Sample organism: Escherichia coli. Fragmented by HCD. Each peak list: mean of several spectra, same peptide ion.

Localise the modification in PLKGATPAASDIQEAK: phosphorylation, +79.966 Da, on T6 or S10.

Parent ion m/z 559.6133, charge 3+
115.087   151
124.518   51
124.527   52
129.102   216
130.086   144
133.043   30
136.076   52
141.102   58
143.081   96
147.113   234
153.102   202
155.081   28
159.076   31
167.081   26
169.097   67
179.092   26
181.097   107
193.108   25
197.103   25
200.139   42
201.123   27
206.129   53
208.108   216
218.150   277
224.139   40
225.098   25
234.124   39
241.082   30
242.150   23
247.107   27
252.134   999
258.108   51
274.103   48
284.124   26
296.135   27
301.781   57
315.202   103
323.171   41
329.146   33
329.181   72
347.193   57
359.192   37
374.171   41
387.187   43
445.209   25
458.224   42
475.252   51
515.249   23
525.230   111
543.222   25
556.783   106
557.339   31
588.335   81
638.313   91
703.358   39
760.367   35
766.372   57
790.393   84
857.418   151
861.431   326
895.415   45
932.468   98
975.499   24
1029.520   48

The site is T6, and the peptide is written PLKGAT[Phospho]PAASDIQEAK. Ion evidence (y8 at 861.431, y9 at 932.468 and y10 at 1029.520) fits T6, not S10.

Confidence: high, 99%
Peaks accounted for: y1-H2O 129.102, y1-NH3 130.086, y1 147.113, y2-H2O 200.139, y2-NH3 201.123, y2 218.150, internal ASD 274.103, internal QEA 329.146, y3-H2O 329.181, y3 347.193, y7-NH3++ 387.187, y4-NH3 458.224, y4 475.252, y11-H3PO4++ 556.783, y5 588.335, y6 703.358, y7 790.393, y8 861.431, y9 932.468, y10 1029.520